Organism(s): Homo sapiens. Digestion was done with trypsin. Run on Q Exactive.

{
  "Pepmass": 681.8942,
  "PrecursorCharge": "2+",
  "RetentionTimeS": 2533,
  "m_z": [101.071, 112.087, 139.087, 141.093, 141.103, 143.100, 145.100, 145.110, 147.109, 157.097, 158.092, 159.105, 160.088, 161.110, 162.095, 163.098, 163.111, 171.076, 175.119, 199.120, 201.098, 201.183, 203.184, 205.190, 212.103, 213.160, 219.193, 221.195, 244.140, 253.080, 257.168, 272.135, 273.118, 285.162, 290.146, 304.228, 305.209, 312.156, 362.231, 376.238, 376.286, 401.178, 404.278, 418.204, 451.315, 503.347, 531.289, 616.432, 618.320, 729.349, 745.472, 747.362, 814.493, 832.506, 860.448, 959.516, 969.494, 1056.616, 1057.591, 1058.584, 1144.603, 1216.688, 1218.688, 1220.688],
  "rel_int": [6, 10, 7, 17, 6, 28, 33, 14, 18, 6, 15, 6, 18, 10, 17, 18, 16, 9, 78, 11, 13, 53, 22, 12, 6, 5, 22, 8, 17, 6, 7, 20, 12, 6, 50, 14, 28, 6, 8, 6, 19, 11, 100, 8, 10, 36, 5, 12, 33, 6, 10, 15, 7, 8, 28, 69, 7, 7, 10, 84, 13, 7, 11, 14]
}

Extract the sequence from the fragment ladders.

A neutral mass of 1361.774 Da follows from the precursor at m/z 681.8942 with charge 2+.

We read the y series from the C-terminus, starting from water plus a proton (19.018):
y1 175.119: +156.101 = R
y2 290.146: +115.027 = D
y3 418.204: +128.058 = Q
y4 531.289: +113.085 = L/I
y5 618.320: +87.031 = S
y6 747.362: +129.042 = E
y7 860.448: +113.086 = L/I
y8 959.516: +99.068 = V
Intact peptide (MH+) less the final y ion: 403.27 = V with the terminal +304.21

Series: b; read from: N-terminus; start: a proton (1.007):
b1 404.278: +403.271 = V with the terminal +304.21
b2 503.347: +99.069 = V
b3 616.432: +113.085 = L/I
b4 745.472: +129.040 = E
b5 832.506: +87.034 = S

The peptide (itraq8)-VVIESLQDR is the match, with a theoretical mass of 1361.782 Da. The ladders do not distinguish L from I.

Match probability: 99%
Assignments:
101.071: immonium Q
112.087: immonium R-NH3
158.092: y1-NH3
175.119: y1
213.160: internal-VI
272.135: y2-H2O
273.118: y2-NH3
290.146: y2
376.286: a1
401.178: y3-NH3
404.278: b1
418.204: y3
503.347: b2
531.289: y4
616.432: b3
618.320: y5
729.349: y6-H2O
745.472: b4
747.362: y6
814.493: b5-H2O
832.506: b5
860.448: y7
959.516: y8
1056.616: b7-NH3